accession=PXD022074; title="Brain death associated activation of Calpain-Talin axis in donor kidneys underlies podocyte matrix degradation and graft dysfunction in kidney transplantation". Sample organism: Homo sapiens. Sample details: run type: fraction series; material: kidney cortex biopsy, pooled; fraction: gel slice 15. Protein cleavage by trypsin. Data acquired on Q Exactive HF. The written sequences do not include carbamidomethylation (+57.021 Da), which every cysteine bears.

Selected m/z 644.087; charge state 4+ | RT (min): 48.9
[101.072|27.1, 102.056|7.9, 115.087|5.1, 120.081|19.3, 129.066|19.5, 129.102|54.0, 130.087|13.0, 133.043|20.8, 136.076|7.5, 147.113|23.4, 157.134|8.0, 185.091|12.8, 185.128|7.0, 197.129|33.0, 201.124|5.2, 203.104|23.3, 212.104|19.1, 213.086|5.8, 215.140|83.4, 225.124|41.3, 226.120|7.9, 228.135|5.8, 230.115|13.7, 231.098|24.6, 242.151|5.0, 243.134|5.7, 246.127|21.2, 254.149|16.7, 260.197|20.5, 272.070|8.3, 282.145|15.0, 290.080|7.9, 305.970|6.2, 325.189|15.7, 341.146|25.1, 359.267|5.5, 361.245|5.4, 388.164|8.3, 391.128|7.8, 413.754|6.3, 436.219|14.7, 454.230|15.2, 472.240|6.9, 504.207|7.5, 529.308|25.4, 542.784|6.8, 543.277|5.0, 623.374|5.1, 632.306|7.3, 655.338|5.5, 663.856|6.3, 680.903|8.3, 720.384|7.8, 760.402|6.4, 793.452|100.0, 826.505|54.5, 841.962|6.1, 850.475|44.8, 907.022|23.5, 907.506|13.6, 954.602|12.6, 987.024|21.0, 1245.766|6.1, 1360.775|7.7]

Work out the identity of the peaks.
147.11 → y1 +K
260.20 → y2 +L
359.27 → y3 +V
826.51 → y7
413.75 → y7(2+)
954.60 → y8 +K
1245.77 → y10 +YK
623.37 → y10(2+)
1360.78 → y11 +D
680.90 → y11(2+)
793.45 → y13(2+) +PQ
529.31 → y13(3+)
850.48 → y14(2+) +N
907.02 → y15(2+) +I
987.02 → y16(2+) +C
243.13 → b2 +EL
472.24 → b5 +GAT
129.10 → y1-H2O
130.09 → y1-NH3
841.96 → y14-NH3(2+)
225.12 → b2-H2O
282.15 → b3-H2O
454.23 → b5-H2O
102.06 → a1
215.14 → a2
129.07 → internal GA
203.10 → internal TE-CO
212.10 → internal NP
213.09 → internal TE-H2O
226.12 → internal PQ
228.14 → internal IN
230.12 → internal GAT
231.10 → internal TE
242.15 → internal IQ
272.07 → internal EC-H2O
290.08 → internal EC
325.19 → internal INP
341.15 → internal PQD
388.16 → internal CIN
391.13 → internal TEC
504.21 → internal PQDY
632.31 → internal PQDYK
760.40 → internal PQDYKK
101.07 → imm(Q)
133.04 → imm(C(cam))
136.08 → imm(Y)

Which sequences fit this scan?
ELGATECINPQDYKKPIQEVLK (confidence 99%)

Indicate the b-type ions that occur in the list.
b2 and b5.

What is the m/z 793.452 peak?
m/z 793.452 is identified as y13(2+), representing the last 13 residues (PQDYKKPIQEVLK), charge 2+.